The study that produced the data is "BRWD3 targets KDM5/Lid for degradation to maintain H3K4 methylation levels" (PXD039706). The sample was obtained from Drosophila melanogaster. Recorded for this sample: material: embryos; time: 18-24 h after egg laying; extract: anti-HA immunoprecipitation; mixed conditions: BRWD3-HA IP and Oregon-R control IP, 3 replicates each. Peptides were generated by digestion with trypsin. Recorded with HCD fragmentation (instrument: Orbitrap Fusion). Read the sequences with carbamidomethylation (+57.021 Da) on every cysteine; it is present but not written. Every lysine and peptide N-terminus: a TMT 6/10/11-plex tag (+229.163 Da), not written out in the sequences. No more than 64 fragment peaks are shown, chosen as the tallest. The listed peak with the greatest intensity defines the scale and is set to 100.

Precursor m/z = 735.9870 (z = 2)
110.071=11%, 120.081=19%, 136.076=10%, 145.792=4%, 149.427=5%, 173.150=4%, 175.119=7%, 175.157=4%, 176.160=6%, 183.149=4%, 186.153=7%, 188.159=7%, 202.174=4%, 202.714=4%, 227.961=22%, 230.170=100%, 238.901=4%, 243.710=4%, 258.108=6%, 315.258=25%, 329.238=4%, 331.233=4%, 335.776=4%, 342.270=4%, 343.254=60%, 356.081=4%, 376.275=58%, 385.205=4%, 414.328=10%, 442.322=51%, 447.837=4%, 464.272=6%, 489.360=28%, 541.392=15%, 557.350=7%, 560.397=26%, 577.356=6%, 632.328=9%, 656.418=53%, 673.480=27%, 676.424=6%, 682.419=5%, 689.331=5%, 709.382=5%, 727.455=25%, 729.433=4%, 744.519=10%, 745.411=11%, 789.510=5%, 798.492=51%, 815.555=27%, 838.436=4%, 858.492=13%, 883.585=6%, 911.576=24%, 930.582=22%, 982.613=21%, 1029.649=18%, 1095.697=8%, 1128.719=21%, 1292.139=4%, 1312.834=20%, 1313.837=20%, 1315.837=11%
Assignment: LVVDAALALK
Confidence in the match: 99%
Modified residues: only the fixed ones
Elemental formula: C63[13C]8H125N13[15N]2O17
Explained intensity: 71%
Cleavages seen: 9 of 9
Protein: Alpha-1,3/1,6-mannosyltransferase ALG2 (Alg2, Q95SA2)
Protein positions: 19-28
Taxon: Drosophila melanogaster
Assigned peaks:
110.071=11% <none>, 120.081=19% <none>, 136.076=10% <none>, 145.792=4% <none>, 149.427=5% <none>, 173.150=4% <none>, 175.119=7% <none>, 175.157=4% <none>, 176.160=6% <none>, 183.149=4% <none>, 186.153=7% <none>, 188.159=7% <none>, 202.174=4% <none>, 202.714=4% <none>, 227.961=22% <none>, 230.170=100% <whole tag>, 238.901=4% <none>, 243.710=4% <none>, 258.108=6% <int. DAA>, 315.258=25% <a1>, 329.238=4% <none>, 331.233=4% <none>, 335.776=4% <none>, 342.270=4% <none>, 343.254=60% <b1>, 356.081=4% <none>, 376.275=58% <y1>, 385.205=4% <int. VVDA>, 414.328=10% <a2>, 442.322=51% <b2>, 447.837=4% <none>, 464.272=6% <none>, 489.360=28% <y2>, 541.392=15% <b3>, 557.350=7% <none>, 560.397=26% <y3>, 577.356=6% <none>, 632.328=9% <none>, 656.418=53% <b4>, 673.480=27% <y4>, 676.424=6% <none>, 682.419=5% <none>, 689.331=5% <none>, 709.382=5% <none>, 727.455=25% <b5>, 729.433=4% <none>, 744.519=10% <y5>, 745.411=11% <none>, 789.510=5% <none>, 798.492=51% <b6>, 815.555=27% <y6>, 838.436=4% <none>, 858.492=13% <none>, 883.585=6% <a7>, 911.576=24% <b7>, 930.582=22% <y7>, 982.613=21% <b8>, 1029.649=18% <y8>, 1095.697=8% <b9>, 1128.719=21% <y9>, 1292.139=4% <none>, 1312.834=20% <none>, 1313.837=20% <none>, 1315.837=11% <none>